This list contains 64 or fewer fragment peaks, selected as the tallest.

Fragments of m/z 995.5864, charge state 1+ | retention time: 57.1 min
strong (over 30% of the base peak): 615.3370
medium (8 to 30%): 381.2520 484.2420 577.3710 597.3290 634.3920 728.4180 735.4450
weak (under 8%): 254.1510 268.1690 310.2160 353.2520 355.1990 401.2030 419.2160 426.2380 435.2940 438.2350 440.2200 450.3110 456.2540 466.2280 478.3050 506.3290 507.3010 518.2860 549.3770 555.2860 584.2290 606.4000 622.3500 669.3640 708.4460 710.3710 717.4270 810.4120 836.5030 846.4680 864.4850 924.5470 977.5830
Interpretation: APVLPVGTEL
ID confidence: very strong
Mods: none | Chemical formula: C46H78N10O14 | Calculated monoisotopic mass: 994.5699 Da | Precursor mass error: +9.3 ppm | Share of listed intensity explained: 91% | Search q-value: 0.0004 | Protein's organism: Homo sapiens | Measured neutral mass: 994.579 Da
Annotated peaks: 419.2160: y4, 518.2860: y5, 615.3370: y6, 728.4180: y7, 924.5470: y9, 268.1690: b3, 381.2520: b4, 478.3050: b5, 577.3710: b6, 634.3920: b7, 735.4450: b8, 864.4850: b9, 401.2030: y4-H2O, 597.3290: y6-H2O, 717.4270: b8-H2O, 846.4680: b9-H2O, 353.2520: a4, 450.3110: a5, 549.3770: a6, 606.4000: a7, 836.5030: a9, 977.5830: prec-H2O, 254.1510: int PVG, 310.2160: int PVL, 355.1990: int PVGT, 484.2420: int PVGTE, 506.3290: int PVLPV

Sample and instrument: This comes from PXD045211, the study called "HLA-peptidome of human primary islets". The material is from Homo sapiens. Experimental condition: material: pancreatic islets; clinical group: non-diabetic donor; treatment: none (untreated); extract: HLA class I-bound peptides (W6/32 immunoprecipitation). These peptides were analyzed without prior protease digestion. The data come from timsTOF SCP.